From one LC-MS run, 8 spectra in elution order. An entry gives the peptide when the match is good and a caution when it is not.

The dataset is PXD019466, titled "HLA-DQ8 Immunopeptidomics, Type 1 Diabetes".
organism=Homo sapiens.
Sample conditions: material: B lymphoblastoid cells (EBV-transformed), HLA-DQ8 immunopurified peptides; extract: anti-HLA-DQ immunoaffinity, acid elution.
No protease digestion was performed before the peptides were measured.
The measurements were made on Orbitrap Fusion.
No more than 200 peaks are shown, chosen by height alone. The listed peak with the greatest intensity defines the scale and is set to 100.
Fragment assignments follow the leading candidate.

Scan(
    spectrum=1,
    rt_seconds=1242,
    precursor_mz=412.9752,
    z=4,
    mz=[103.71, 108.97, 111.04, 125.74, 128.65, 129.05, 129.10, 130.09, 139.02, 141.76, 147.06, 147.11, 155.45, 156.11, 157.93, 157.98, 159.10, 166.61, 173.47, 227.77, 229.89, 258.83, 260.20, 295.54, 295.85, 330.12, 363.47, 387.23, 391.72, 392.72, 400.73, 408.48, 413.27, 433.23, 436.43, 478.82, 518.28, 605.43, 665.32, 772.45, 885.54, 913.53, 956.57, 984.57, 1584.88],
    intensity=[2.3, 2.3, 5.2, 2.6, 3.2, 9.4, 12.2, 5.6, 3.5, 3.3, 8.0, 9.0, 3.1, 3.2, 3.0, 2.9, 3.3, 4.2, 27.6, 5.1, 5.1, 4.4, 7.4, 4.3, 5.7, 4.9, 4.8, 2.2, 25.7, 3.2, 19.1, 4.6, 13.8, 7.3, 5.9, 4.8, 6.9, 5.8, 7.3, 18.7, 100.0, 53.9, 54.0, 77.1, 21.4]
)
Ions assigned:
y1: 147.11
y2: 260.20
y4: 518.28
y5: 665.32
b7^2: 400.73
b8: 913.53
b9: 984.57
y1-18: 129.10
y1-17: 130.09
b7-18^2: 391.72
a8: 885.54
a9: 956.57
Proposed sequence: RKSRQGSLAM(+15.99)EELK (90%)
Precursor mass error: -0.6 ppm | Share of listed intensity explained: 64% | From protein: Leukosialin (SPN, P16150)

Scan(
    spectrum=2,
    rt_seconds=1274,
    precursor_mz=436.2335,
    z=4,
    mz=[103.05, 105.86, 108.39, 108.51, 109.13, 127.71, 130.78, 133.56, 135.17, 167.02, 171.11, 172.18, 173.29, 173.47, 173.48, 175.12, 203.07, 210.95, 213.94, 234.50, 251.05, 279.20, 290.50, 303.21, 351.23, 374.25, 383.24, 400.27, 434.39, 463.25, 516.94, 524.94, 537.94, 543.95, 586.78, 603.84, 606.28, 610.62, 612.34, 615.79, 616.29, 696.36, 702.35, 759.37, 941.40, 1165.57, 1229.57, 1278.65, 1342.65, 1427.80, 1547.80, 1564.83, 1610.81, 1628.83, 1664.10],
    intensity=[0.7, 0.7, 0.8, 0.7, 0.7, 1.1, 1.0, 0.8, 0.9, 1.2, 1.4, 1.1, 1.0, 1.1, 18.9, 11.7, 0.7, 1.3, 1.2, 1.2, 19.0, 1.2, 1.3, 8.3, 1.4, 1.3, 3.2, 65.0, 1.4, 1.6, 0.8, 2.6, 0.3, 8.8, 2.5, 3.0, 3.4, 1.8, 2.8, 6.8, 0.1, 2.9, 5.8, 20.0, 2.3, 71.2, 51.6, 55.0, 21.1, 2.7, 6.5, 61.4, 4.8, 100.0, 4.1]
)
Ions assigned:
y1: 175.12
y2: 303.21
y3: 400.27
y5: 612.34
y6: 759.37
y15: 1628.83
b2: 171.11
b13: 1342.65
y3-17: 383.24
y15-64: 1564.83
y15-18: 1610.81
b13-64: 1278.65
Proposed sequence: IGGRDASGRLM(+15.99)PDPKR (90%)
Precursor mass error: -0.3 ppm | Share of listed intensity explained: 60% | From protein: Alpha-N-acetylgalactosaminidase (NAGA, P17050)

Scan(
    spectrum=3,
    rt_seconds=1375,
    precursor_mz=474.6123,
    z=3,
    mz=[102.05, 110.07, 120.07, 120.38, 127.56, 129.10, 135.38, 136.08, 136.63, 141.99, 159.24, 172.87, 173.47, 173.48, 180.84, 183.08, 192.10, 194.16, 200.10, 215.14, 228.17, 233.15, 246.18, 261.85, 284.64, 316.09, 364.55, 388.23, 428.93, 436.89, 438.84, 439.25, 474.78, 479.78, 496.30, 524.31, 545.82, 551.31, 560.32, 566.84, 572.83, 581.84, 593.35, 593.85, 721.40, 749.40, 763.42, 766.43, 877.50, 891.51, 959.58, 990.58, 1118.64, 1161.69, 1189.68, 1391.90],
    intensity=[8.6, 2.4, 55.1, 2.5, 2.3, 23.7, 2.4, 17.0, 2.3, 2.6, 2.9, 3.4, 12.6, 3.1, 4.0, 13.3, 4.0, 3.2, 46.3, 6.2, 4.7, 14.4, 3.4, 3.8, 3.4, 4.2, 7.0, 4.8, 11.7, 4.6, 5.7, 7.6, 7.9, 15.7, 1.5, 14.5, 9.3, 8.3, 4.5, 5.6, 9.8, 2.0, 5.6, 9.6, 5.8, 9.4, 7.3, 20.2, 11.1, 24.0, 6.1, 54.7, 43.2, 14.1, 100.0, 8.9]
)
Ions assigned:
y1: 120.07
y2: 233.15
b2: 200.10
b8: 749.40
b9: 877.50
b9^2: 439.25
b11^2: 524.31
b12: 1118.64
b13: 1189.68
y1-18: 102.05
y2-18: 215.14
b2-17: 183.08
b10-18^2: 479.78
b12-17^2: 551.31
a13: 1161.69
int(VK): 228.17
imm H: 110.07
Proposed sequence: AQVKGHGAKVAAALT (98%)
Precursor mass error: +0.0 ppm | Share of listed intensity explained: 54% | From protein: Hemoglobin subunit alpha (HBA, P01966)

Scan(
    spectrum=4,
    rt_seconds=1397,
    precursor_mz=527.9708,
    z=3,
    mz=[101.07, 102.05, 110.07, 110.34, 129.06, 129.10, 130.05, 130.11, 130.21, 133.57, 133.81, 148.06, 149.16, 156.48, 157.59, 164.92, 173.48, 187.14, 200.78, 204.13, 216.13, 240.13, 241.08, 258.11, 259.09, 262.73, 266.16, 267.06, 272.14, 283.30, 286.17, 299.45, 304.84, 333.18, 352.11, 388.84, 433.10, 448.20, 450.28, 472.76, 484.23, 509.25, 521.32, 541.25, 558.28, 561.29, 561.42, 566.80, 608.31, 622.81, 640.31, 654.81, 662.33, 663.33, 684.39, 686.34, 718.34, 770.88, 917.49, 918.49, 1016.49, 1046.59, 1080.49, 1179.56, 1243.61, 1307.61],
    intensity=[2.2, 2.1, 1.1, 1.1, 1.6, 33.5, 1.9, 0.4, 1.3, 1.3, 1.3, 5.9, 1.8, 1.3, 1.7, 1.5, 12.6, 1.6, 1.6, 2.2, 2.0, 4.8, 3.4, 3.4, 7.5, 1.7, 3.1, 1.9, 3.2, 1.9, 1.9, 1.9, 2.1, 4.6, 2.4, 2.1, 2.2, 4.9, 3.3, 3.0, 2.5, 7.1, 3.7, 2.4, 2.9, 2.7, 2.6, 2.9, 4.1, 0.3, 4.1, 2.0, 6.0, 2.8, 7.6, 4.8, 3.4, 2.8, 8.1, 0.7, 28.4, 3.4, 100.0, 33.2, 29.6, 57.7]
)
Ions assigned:
y2: 204.13
y3: 333.18
y4: 448.20
y5: 561.29
y6: 662.33
y9: 917.49
b2: 216.13
imm E: 102.05
imm H: 110.07
y6 iso1: 663.33
y9 iso1: 918.49
Proposed sequence: SKALHKAALTIDEKG (90%)
Precursor mass error: +1.2 ppm | Share of listed intensity explained: 8% | From protein: Alpha-1-antiproteinase (SERPINA1, P34955)

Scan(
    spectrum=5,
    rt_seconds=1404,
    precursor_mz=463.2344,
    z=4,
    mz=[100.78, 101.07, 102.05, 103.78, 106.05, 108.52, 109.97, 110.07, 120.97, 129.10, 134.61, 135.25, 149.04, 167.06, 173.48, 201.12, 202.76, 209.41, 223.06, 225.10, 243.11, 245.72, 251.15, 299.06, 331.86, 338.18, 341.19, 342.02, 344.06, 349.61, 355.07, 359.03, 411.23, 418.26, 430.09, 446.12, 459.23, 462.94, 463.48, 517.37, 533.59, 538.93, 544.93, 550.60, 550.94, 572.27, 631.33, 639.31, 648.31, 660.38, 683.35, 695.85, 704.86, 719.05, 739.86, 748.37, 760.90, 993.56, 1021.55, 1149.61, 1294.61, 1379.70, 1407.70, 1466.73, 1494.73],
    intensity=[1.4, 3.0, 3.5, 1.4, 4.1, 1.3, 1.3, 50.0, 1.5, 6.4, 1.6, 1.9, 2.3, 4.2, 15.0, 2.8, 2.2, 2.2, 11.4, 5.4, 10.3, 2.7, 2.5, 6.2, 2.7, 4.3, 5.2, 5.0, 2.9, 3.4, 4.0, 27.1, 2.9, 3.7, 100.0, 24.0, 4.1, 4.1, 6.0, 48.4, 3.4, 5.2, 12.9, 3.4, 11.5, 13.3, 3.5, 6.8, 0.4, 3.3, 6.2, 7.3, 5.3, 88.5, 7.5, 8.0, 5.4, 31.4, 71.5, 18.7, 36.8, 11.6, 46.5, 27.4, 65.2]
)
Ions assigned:
y1: 106.05
y2: 243.11
y5: 572.27
y13^3: 550.60
b2: 201.12
b8: 1021.55
b8^3: 341.19
b9: 1149.61
b11^2: 683.35
b12: 1494.73
y2-18: 225.10
y3-18: 338.18
a8: 993.56
a12: 1466.73
imm Q: 101.07
imm E: 102.05
imm H: 110.07
Proposed sequence: SIEERRIHQESELHS (95%)
Precursor mass error: +0.4 ppm | Share of listed intensity explained: 36% | From protein: E3 ubiquitin-protein ligase CHIP (STUB1, Q9UNE7)

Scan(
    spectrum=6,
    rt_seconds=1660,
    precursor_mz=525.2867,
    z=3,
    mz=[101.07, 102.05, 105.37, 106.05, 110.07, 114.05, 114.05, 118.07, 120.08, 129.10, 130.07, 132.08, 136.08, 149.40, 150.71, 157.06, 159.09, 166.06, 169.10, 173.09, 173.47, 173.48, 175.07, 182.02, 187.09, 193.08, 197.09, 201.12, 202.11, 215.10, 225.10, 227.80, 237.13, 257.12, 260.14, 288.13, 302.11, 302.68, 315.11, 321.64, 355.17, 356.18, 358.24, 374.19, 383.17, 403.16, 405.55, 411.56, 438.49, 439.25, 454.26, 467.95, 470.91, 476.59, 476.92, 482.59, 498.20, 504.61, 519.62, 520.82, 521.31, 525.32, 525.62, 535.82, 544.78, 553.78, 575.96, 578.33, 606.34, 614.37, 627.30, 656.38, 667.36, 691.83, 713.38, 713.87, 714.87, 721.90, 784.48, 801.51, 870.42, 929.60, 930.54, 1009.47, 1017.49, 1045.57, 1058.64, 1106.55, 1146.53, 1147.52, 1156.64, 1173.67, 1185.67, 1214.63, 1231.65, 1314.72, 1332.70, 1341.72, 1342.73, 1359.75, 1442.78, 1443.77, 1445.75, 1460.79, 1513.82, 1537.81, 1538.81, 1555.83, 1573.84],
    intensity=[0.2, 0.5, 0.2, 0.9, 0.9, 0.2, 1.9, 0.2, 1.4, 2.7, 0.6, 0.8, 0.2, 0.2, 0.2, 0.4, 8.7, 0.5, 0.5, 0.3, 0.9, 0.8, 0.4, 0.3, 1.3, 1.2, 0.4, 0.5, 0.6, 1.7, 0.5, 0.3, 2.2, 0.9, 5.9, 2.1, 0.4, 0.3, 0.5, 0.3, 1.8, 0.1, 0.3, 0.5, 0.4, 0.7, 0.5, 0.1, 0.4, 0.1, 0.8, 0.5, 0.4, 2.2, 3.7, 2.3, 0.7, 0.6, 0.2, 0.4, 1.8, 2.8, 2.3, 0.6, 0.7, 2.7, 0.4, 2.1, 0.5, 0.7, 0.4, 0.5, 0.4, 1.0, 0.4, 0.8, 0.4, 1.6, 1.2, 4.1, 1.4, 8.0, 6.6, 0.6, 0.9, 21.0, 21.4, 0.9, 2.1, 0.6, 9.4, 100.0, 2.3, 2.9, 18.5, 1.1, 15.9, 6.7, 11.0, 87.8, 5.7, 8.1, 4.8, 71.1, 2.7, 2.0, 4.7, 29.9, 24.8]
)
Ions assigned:
y7: 801.51
y8: 929.60
y9: 1058.64
y10: 1173.67
y11: 1359.75
y12: 1460.79
b1: 114.05
b2: 215.10
y1-18: 129.10
y2-17: 201.12
y5-17: 614.37
y7-17: 784.48
y9-18^2: 520.82
y9-17^2: 521.31
y10-17: 1156.64
y10-18^2: 578.33
y11-17: 1342.73
y12-18: 1442.78
y12-17: 1443.77
y12-18^2: 721.90
b2-18: 197.09
b3-18: 383.17
b4-18: 498.20
precursor-17^3: 519.62
precursor: 1573.84
int(TW-28): 260.14
int(TW): 288.13
int(WD): 302.11
int(TWD): 403.16
imm E: 102.05
imm W: 159.09
Proposed sequence: (+42.01)-ATWDEKAVTRRAK (98%)
Precursor mass error: +0.7 ppm | Share of listed intensity explained: 69% | From protein: Voltage-gated hydrogen channel 1 (HVCN1, Q96D96)

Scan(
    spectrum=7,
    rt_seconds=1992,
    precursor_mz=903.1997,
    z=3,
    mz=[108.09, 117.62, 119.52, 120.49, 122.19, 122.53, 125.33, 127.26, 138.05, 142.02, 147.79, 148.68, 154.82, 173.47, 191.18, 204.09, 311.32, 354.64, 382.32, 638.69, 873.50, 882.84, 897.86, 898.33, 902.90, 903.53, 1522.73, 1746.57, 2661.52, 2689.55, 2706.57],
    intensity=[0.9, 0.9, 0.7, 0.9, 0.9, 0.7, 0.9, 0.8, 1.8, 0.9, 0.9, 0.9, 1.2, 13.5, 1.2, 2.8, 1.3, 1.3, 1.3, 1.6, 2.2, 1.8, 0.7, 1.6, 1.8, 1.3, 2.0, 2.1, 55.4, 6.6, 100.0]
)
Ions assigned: no ion series assigned
Proposed sequence: unidentified

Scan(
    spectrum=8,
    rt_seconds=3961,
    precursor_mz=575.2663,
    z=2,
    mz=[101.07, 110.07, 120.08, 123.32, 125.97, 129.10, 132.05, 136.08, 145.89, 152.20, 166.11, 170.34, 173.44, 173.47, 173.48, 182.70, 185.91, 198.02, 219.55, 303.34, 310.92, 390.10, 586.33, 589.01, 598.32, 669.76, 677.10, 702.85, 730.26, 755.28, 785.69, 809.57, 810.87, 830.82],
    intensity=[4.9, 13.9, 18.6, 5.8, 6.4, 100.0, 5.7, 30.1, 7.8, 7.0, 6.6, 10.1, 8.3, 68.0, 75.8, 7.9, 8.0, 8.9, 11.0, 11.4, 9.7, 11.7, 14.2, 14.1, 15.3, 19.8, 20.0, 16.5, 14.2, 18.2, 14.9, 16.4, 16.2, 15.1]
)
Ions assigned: no ion series assigned
Proposed sequence: no confident match